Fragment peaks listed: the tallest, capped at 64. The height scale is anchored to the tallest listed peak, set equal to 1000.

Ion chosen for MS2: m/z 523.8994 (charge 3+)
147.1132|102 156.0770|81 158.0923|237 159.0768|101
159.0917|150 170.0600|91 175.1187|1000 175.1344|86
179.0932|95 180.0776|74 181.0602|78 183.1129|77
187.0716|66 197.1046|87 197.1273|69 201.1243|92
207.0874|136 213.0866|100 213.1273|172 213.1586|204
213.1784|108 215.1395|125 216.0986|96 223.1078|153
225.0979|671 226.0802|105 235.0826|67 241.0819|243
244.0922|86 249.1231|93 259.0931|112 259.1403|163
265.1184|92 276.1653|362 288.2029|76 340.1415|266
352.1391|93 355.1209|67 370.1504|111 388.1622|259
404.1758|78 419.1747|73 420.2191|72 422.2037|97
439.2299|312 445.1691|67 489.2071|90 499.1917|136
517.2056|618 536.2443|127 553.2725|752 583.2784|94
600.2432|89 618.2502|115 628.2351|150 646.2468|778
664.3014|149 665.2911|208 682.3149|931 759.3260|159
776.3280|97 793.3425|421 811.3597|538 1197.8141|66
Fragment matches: 158.0923 y1-NH3, 175.1187 y1, 197.1046 a2, 207.0874 b2-H2O, 216.0986 internal-EN-CO, 225.0979 b2, 226.0802 internal-EN-H2O, 241.0819 internal-EE-H2O, 244.0922 internal-EN, 259.0931 internal-EE, 259.1403 y2-NH3, 265.1184 internal-YT, 276.1653 y2, 370.1504 b3-H2O, 388.1622 b3, 422.2037 y3-NH3, 439.2299 y3, 489.2071 a4, 499.1917 b4-H2O, 517.2056 b4, 536.2443 y4-NH3, 553.2725 y4, 618.2502 a5, 628.2351 b5-H2O, 646.2468 b5, 664.3014 y5-H2O, 665.2911 y5-NH3, 682.3149 y5, 759.3260 b6, 793.3425 y6-H2O, 811.3597 y6
Best hit: HSYEELEENYTR [0.99]
Modified residues: none
Formula: C67H96N18O26
Calculated mass: 1568.6743 Da
Residues the ladder does not order: H1-S2

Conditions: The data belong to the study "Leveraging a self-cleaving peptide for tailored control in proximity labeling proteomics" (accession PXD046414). Sample origin: Homo sapiens. Sample conditions: material: cells; extract: streptavidin pull-down of biotinylated proteins. The protease used was trypsin. Data acquired on Q Exactive HF. Where isotope peaks gave a fragment's charge, it was converted to its singly charged m/z.